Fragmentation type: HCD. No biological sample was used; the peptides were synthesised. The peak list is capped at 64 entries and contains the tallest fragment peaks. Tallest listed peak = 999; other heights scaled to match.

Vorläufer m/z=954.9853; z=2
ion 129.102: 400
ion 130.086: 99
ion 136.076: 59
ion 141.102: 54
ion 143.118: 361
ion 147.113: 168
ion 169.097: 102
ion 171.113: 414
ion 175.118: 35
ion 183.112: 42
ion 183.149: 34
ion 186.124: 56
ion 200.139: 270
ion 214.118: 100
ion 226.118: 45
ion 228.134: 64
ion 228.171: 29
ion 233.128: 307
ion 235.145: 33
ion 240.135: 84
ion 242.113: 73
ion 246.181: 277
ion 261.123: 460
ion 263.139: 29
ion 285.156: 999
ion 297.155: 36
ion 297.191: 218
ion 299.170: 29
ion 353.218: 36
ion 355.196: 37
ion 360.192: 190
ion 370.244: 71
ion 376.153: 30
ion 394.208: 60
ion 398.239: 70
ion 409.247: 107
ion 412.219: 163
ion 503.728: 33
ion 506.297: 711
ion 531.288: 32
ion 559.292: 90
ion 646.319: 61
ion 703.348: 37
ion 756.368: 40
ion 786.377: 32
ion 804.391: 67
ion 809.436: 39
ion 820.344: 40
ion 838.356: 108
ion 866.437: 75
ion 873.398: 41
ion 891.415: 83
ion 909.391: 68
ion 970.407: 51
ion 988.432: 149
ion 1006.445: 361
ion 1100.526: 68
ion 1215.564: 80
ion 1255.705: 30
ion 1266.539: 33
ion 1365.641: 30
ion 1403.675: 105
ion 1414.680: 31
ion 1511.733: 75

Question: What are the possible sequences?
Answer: AVNLPAKDFSGTSDPYVK (0.99)

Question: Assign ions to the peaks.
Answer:
  147.113 y1
  246.181 y2
  409.247 y3
  506.297 y4
  866.437 y8
  1100.526 y10
  1215.564 y11
  1414.680 y13
  1511.733 y14
  756.368 y14++
  171.113 b2
  285.156 b3
  398.239 b4
  1403.675 b14
  129.102 y1-H2O
  130.086 y1-NH3
  228.171 y2-H2O
  804.391 y15-NH3++
  143.118 a2
  370.244 a4
  141.102 internal PA-CO
  169.097 internal PA
  186.124 internal VN-CO
  200.139 internal AK
  214.118 internal VN
  228.134 internal NL
  233.128 internal PY-CO
  235.145 internal YV-CO
  261.123 internal PY
  263.139 internal YV
  297.191 internal PAK
  360.192 internal PYV
  376.153 internal DPY
  412.219 internal PAKD
  646.319 internal PAKDFS
  136.076 immonium Y

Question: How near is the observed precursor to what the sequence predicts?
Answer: The error is -3.6 ppm, given a calculated m/z of 954.9887.

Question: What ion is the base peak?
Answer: Identity of m/z 285.156: b3 - the first 3 residues (AVN), charge 1+.